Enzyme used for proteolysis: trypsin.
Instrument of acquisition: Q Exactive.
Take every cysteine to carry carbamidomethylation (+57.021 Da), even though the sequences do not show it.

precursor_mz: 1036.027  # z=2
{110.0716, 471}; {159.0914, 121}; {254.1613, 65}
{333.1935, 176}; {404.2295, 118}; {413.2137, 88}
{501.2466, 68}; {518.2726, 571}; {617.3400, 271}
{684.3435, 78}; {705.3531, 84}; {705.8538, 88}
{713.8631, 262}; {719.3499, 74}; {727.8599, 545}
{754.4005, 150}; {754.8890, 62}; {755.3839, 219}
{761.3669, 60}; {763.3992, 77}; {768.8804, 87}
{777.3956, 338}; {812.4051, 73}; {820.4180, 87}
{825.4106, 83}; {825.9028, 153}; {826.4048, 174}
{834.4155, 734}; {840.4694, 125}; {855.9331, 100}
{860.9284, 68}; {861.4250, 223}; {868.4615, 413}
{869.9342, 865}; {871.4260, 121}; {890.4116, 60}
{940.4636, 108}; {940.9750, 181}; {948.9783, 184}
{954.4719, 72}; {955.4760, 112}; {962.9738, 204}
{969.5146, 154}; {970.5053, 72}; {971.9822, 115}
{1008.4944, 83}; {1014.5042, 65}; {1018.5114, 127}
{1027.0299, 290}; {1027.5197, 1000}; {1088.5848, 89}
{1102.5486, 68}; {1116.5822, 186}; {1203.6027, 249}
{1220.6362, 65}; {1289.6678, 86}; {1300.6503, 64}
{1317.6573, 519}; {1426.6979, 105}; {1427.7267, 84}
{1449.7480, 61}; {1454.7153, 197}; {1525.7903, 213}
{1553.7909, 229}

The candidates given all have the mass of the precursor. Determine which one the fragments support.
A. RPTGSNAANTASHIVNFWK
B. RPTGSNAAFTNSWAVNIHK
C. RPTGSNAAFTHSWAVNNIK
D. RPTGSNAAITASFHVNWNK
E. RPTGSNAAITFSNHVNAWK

Final answer: E, RPTGSNAAITFSNHVNAWK. The matched b and y ions number 6 for A, 4 for B, 4 for C, 8 for D and 22 for E.

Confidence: secure
Peak identities:
110.0716: immonium H
159.0914: immonium W
254.1613: b(2)
333.1935: y(2)
404.2295: y(3)
501.2466: y(4)-17
518.2726: y(4)
617.3400: y(5)
684.3435: b(7)
719.3499: b(14)-17^2
727.8599: b(14)^2
754.4005: y(6)
755.3839: b(8)
768.8804: b(15)-17^2
777.3956: b(15)^2
825.4106: b(16)-18^2
825.9028: b(16)-17^2
826.4048: b(16)-17^2+i
834.4155: b(16)^2
840.4694: a(9)
860.9284: b(17)-18^2
861.4250: b(17)-17^2
868.4615: b(9)
869.9342: b(17)^2
948.9783: y(18)-18^2
954.4719: b(18)-17^2
955.4760: y(8)
962.9738: b(18)^2
969.5146: b(10)
1027.0299: parent-18^2
1027.5197: parent-17^2
1088.5848: a(11)
1102.5486: y(9)
1116.5822: b(11)
1203.6027: b(12)
1289.6678: a(13)
1317.6573: b(13)
1454.7153: b(14)
1525.7903: a(15)
1553.7909: b(15)